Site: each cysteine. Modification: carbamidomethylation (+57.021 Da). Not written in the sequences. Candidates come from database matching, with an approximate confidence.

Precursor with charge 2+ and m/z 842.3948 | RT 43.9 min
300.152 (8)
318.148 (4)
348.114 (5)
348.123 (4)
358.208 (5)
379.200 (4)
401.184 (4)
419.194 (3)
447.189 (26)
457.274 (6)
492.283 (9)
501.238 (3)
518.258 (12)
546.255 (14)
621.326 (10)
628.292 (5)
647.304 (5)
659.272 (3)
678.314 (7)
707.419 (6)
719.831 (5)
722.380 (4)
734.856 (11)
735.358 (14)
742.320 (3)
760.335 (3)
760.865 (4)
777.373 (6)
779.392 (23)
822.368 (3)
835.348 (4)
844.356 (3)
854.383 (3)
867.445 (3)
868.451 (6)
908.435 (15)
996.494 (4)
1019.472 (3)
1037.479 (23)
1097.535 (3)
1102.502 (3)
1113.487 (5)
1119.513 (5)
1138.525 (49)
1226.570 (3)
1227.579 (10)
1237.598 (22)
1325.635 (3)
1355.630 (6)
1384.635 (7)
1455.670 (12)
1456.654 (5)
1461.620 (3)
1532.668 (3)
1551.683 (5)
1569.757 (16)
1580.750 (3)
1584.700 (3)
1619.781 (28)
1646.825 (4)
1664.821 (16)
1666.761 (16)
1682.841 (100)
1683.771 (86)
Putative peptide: VEAM[Oxidation]VTEEGTEITMK 0.99
PTMs: oxidation on M4
Formula: C69H118N16O28S2
Calculated mass: 1682.7743 Da
Precursor mass error: +0.4 ppm
Share of listed intensity explained: 50%
Backbone bonds with an ion: 12 of 14
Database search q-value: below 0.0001
Peak labels:
300.152 (8) "b3"
318.148 (4) "AM[Oxidation]V internal"
348.114 (5) "n/a"
348.123 (4) "EAM[Oxidation] internal"
358.208 (5) "n/a"
379.200 (4) "y3"
401.184 (4) "n/a"
419.194 (3) "a4"
447.189 (26) "b4"
457.274 (6) "n/a"
492.283 (9) "y4"
501.238 (3) "n/a"
518.258 (12) "a5"
546.255 (14) "b5"
621.326 (10) "y5"
628.292 (5) "n/a"
647.304 (5) "b6"
659.272 (3) "n/a"
678.314 (7) "n/a"
707.419 (6) "n/a"
719.831 (5) "y13-17^2+"
722.380 (4) "y6"
734.856 (11) "n/a"
735.358 (14) "n/a"
742.320 (3) "n/a"
760.335 (3) "n/a"
760.865 (4) "n/a"
777.373 (6) "n/a"
779.392 (23) "y7"
822.368 (3) "n/a"
835.348 (4) "n/a"
844.356 (3) "n/a"
854.383 (3) "n/a"
867.445 (3) "n/a"
868.451 (6) "n/a"
908.435 (15) "y8"
996.494 (4) "n/a"
1019.472 (3) "y9-18"
1037.479 (23) "y9"
1097.535 (3) "n/a"
1102.502 (3) "n/a"
1113.487 (5) "n/a"
1119.513 (5) "n/a"
1138.525 (49) "y10"
1226.570 (3) "n/a"
1227.579 (10) "n/a"
1237.598 (22) "y11"
1325.635 (3) "n/a"
1355.630 (6) "n/a"
1384.635 (7) "y12"
1455.670 (12) "y13"
1456.654 (5) "n/a"
1461.620 (3) "n/a"
1532.668 (3) "n/a"
1551.683 (5) "n/a"
1569.757 (16) "n/a"
1580.750 (3) "n/a"
1584.700 (3) "y14"
1619.781 (28) "n/a"
1646.825 (4) "n/a"
1664.821 (16) "n/a"
1666.761 (16) "n/a"
1682.841 (100) "n/a"
1683.771 (86) "p"

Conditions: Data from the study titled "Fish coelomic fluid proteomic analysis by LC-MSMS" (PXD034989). Digestion protease: trypsin. The mass spectrometer was timsTOF Pro.